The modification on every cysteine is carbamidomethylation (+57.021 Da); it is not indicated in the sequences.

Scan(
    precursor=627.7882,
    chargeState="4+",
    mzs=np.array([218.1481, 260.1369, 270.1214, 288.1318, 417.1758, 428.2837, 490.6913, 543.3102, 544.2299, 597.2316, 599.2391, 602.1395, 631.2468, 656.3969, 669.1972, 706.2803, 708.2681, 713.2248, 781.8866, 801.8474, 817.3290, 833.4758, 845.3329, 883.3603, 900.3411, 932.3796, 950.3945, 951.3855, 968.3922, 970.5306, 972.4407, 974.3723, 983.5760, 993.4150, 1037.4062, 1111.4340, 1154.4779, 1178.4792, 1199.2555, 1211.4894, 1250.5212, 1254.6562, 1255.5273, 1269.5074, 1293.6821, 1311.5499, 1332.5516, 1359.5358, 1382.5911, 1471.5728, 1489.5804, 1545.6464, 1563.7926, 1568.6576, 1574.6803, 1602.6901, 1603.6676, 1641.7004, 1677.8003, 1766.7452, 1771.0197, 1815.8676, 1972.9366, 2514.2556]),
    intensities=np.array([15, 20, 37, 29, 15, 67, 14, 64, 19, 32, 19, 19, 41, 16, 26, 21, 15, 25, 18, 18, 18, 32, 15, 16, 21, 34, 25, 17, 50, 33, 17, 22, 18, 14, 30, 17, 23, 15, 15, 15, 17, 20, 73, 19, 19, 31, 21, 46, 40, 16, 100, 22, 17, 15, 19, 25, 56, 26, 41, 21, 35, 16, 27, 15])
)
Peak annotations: y2+ at 218.1481, a2+ at 288.1318, y4+ at 428.2837, b11-H2O++ at 599.2391, y13++ at 781.8866, y7+ at 833.4758, b16-H2O++ at 950.3945, y8+ at 970.5306, y10+ at 1293.6821, y14+ at 1677.8003, y17+ at 1972.9366
Interpretation: EWGYASHN[Deamidated]GPDHWHELYPIAK (80%)
Observed mass: 2507.124 Da

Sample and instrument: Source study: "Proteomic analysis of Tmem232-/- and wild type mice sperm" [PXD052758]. Origin (species): Mus musculus. Recorded for this sample: material: sperm from caudal epididymis; time: 8 weeks old; multiplexed genotypes: Tmem232 knockout and wild type. The sample was digested using trypsin. Mass spectrometer: timsTOF Pro. Where isotope peaks gave a fragment's charge, it was converted to its singly charged m/z.